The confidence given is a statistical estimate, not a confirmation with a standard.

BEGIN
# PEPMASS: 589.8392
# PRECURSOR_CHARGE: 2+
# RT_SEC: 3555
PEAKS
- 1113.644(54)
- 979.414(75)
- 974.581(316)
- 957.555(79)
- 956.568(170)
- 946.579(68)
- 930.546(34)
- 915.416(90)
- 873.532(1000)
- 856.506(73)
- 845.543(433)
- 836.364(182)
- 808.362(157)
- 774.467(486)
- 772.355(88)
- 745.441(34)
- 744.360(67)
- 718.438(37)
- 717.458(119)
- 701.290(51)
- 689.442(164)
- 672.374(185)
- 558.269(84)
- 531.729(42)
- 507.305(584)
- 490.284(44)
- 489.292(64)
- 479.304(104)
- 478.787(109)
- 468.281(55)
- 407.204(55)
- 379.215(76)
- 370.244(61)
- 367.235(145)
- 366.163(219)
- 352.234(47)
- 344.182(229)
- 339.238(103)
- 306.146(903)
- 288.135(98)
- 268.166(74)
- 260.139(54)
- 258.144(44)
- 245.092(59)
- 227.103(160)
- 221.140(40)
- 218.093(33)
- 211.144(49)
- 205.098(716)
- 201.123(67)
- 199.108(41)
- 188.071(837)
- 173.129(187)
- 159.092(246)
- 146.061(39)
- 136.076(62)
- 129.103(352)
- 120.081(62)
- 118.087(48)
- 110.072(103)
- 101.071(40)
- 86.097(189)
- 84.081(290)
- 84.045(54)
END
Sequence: KLQHPLGVTW (high, 99%)
Modified residues: none; Error: +2.6 ppm; Species: Homo sapiens; Order not fixed by the main ion series: K1-Q3, P5-G7
Peak assignments: 84.05 = imm(Q-NH3); 84.08 = imm(K-NH3); 86.10 = imm(L/I); 101.07 = imm(Q); 110.07 = imm(H); 159.09 = imm(W); 173.13 = VT-CO internal; 201.12 = VT internal; 205.10 = y_1; 211.14 = PL internal; 258.14 = GVT internal; 268.17 = PLG internal; 288.14 = y_2-H2O; 306.15 = y_2; 352.23 = b_3-H2O; 367.24 = PLGV internal; 370.24 = b_3; 468.28 = PLGVT internal; 478.79 = b_9-H2O^2+; 489.29 = b_4-H2O; 490.28 = b_4-NH3; 507.31 = b_4; 672.37 = y_6; 774.47 = b_7; 845.54 = a_8; 856.51 = b_8-NH3; 873.53 = b_8; 956.57 = b_9-H2O; 957.56 = b_9-NH3; 974.58 = b_9

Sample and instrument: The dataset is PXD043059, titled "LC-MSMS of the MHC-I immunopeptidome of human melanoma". The material is from Homo sapiens. The sample: extract: MHC class I immunoprecipitated peptides. The peptides were analyzed without enzymatic digestion. Instrument of acquisition: orbitrap.